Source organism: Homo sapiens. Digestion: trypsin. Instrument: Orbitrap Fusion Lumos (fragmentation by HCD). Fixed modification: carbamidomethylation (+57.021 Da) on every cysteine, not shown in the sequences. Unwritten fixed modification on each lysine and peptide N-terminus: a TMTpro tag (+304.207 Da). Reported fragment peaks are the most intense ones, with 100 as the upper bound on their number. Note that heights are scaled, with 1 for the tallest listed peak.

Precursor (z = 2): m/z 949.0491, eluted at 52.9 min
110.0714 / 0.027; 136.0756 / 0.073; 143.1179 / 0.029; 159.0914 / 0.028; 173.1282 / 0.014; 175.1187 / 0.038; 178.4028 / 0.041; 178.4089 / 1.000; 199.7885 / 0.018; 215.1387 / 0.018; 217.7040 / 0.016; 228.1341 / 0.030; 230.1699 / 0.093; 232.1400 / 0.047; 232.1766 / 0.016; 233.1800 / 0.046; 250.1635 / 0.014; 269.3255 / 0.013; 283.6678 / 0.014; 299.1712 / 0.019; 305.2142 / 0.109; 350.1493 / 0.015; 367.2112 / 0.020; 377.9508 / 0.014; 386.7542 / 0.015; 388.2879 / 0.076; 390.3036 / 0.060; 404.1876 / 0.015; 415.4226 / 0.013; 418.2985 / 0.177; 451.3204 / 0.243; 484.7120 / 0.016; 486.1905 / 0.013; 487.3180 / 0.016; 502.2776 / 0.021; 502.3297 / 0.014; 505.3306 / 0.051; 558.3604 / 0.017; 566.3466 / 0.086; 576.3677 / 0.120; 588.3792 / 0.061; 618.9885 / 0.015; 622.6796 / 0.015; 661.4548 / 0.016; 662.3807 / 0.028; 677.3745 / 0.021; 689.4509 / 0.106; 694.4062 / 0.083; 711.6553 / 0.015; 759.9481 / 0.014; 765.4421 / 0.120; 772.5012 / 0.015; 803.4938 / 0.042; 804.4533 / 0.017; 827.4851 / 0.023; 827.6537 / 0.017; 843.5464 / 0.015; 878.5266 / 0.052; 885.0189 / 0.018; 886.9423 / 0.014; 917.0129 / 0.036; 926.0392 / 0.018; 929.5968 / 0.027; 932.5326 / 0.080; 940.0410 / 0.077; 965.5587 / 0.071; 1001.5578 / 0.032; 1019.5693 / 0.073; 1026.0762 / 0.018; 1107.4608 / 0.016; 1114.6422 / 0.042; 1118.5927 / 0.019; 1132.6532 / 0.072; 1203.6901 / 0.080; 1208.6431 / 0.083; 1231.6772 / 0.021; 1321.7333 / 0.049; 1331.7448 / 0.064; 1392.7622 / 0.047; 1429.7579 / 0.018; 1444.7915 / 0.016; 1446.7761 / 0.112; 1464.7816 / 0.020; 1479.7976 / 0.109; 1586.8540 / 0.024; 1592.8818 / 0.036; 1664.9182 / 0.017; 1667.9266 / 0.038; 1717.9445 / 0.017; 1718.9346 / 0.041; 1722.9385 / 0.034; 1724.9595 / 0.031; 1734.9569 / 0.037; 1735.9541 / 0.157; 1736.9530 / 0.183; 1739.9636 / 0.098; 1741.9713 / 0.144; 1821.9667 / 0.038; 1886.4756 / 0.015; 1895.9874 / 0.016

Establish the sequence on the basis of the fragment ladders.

The precursor appears at m/z 949.0491 with charge 2+; its neutral mass is 1896.084 Da.

Start at 19.018 (water plus a proton) and follow the y series from the C-terminus:
y1 451.3204: +432.3026 = K(+304.21)
y2 566.3466: +115.0262 = D
y3 694.4062: +128.0596 = Q
y4 765.4421: +71.0359 = A
y5 878.5266: +113.0845 = L/I
y6 965.5587: +87.0321 = S
y8 1208.6431: +243.0844 = a gap that may be D + Q, or E + N, or G + W (this step gives no order)
y9 1321.7333: +113.0902 = L/I
y10 1392.7622: +71.0289 = A
y11 1479.7976: +87.0354 = S
Mass difference, last y ion to MH+: 417.29 = L/I with the terminal +304.21

We read the b series from the N-terminus, starting from a proton (1.007):
b1 418.2985: +417.2912 = L/I with the terminal +304.21
b2 505.3306: +87.0321 = S
b3 576.3677: +71.0371 = A
b4 689.4509: +113.0832 = L/I
b5 803.4938: +114.0429 = N
b6 932.5326: +129.0388 = E
b7 1019.5693: +87.0367 = S
b8 1132.6532: +113.0839 = L/I
b9 1203.6901: +71.0369 = A
b10 1331.7448: +128.0547 = Q
b11 1446.7761: +115.0313 = D
MH+ - H2O - last b ion: 432.30 = K(+304.21)

The peptide matched here is LSALNESLAQDK; its mass is calculated as 1896.081 Da. Caveat: nothing in these steps tells L from I.

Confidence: 0.99
Identified fragments:
ion	m/z
y1+	451.32
y2+	566.35
y3+	694.41
y4+	765.44
y5+	878.53
y6+	965.56
y8+	1208.64
y9+	1321.73
y10+	1392.76
y11+	1479.80
b1+	418.30
b2+	505.33
b3+	576.37
b4+	689.45
b5+	803.49
b6+	932.53
b7+	1019.57
b8+	1132.65
b9+	1203.69
b10+	1331.74
b11+	1446.78
y3-NH3+	677.37
b2-H2O+	487.32
b3-H2O+	558.36
b7-H2O+	1001.56
b8-H2O+	1114.64
b11-NH3+	1429.76
a1+	390.30
a4+	661.45
parent-H2O++	940.04
int ALN	299.17
cleaved tag	305.21